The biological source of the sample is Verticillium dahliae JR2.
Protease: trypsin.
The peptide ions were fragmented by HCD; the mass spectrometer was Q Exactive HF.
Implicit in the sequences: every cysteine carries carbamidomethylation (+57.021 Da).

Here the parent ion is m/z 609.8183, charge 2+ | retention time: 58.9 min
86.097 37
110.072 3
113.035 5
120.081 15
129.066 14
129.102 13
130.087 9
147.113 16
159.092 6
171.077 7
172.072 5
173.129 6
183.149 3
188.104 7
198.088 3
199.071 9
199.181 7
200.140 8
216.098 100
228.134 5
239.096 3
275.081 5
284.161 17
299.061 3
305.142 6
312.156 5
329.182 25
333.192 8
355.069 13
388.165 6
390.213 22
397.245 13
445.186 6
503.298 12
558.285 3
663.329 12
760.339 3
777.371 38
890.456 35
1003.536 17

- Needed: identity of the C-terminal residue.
  Residue: lysine (K).

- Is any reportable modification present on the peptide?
  No modification to report.

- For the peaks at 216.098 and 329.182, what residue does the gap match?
  They sit 113.084 apart, and that matches leucine or isoleucine (L/I) (residue mass 113.084).

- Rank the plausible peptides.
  {"TNLLNCLGWK": "99%"}

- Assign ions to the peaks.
  216.098 [b2], 777.371 [y6], 86.097 [imm L/I], 890.456 [y7], 329.182 [b3], 390.213 [y3], 1003.536 [y8], 147.113 [y1], 129.102 [y1-H2O], 503.298 [y4], 663.329 [y5], 199.071 [b2-NH3], 130.087 [y1-NH3], 333.192 [y2], 200.140 [int NL-CO], 188.104 [a2], 445.186 [int NCLG], 388.165 [int LNC], 159.092 [imm W], 275.081 [int NC], 228.134 [int NL], 312.156 [b3-NH3], 198.088 [b2-H2O], 760.339 [y6-NH3]

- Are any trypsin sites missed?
  It has none.

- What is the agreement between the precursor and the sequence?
  That is an error of -0.5 ppm, since the calculated m/z is 609.8186.